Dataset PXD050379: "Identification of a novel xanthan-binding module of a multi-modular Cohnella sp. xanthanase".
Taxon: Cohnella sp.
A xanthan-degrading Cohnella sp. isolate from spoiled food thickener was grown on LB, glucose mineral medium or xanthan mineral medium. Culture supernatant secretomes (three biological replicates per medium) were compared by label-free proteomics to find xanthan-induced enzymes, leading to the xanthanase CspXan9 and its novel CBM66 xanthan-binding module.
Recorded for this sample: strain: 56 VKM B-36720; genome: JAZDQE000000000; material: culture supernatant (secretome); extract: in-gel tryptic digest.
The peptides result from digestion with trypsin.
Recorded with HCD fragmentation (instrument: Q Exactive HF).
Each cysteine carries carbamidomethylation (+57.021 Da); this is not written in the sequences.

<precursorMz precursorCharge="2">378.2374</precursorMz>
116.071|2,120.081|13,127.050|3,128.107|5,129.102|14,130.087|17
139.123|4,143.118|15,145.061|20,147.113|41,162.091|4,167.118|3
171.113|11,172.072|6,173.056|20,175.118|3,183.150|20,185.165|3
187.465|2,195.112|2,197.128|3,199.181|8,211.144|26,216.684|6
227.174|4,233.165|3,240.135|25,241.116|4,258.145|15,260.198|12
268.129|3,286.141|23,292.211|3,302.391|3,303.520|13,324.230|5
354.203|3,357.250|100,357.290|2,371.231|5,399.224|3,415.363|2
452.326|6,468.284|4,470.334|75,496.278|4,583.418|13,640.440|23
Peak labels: y1 147.113, y2 260.198, y3 357.250, y4 470.334, b3 286.141, b4 399.224, b5 496.278, y1-H2O 129.102, y1-NH3 130.087, y4-H2O 452.326, b3-H2O 268.129, a3 258.145, a4 371.231, a5 468.284, int. PL-CO 183.150, int. PL 211.144, int. LPI 324.230
Ranked matches:
#1 STPLPIK | moderate